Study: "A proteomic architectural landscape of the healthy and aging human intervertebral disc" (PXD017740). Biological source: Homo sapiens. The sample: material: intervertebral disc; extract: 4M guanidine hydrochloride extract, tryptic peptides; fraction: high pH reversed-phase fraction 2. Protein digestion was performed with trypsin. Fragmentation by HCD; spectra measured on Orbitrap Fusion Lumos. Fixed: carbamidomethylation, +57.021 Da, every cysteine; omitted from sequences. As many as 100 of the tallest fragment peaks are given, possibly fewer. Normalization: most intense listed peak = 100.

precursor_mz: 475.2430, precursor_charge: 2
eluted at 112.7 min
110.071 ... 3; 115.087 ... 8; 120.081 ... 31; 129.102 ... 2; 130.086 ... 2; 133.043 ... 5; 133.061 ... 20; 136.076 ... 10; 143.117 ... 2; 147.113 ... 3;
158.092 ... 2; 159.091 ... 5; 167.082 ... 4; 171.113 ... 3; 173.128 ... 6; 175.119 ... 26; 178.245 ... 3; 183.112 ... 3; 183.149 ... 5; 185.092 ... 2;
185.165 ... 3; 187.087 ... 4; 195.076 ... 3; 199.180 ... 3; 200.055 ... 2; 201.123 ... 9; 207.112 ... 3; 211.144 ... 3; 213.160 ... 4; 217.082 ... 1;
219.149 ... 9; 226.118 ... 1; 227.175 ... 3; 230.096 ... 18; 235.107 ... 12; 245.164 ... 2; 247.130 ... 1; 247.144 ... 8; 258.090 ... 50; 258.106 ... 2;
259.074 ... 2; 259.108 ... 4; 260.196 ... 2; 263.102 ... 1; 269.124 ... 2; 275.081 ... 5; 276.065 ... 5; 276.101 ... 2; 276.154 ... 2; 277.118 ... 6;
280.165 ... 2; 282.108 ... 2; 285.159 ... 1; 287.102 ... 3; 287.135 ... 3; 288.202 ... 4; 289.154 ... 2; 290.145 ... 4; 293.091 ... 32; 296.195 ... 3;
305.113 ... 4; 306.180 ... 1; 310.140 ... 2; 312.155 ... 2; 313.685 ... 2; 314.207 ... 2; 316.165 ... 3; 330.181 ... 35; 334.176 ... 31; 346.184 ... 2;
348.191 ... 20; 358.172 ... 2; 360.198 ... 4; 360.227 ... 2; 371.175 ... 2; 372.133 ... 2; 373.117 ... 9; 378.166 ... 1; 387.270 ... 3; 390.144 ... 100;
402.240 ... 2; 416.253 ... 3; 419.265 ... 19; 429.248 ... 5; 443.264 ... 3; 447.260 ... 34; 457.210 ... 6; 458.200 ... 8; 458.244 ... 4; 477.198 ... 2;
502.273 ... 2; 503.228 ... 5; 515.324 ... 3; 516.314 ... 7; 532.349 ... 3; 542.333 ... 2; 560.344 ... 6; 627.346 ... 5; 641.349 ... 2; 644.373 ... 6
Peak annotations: 120.081: immonium F; 133.043: immonium C(cam); 133.061: y1; 173.128: a2; 183.112: b2-H2O; 183.149: IP-CO internal; 185.165: VI-CO internal; 201.123: b2; 207.112: SF-CO internal; 211.144: IP internal; 213.160: VI internal; 219.149: FV-CO internal; 230.096: PC-CO internal; 235.107: SF internal; 247.144: FV internal; 258.090: PC internal; 275.081: y2-H2O; 276.065: y2-NH3; 293.091: y2; 316.165: SFV-H2O internal; 330.181: b3-H2O; 334.176: SFV internal; 348.191: b3; 360.227: FVI internal; 371.175: IPC internal; 372.133: y3-H2O; 373.117: y3-NH3; 390.144: y3; 419.265: a4; 429.248: b4-H2O; 447.260: b4; 503.228: y4; 532.349: a5; 542.333: b5-H2O; 560.344: b5
Sequence: ISFVIPCN (confidence 99%)
Chemical formula: C43H68N10O12S
Precursor mass error: -2.6 ppm
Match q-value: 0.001
Protein: Scrapie-responsive protein 1 (SCRG1, O75711)
Protein positions: 89-96
Protein's organism: Homo sapiens
Neutral mass: 948.471 Da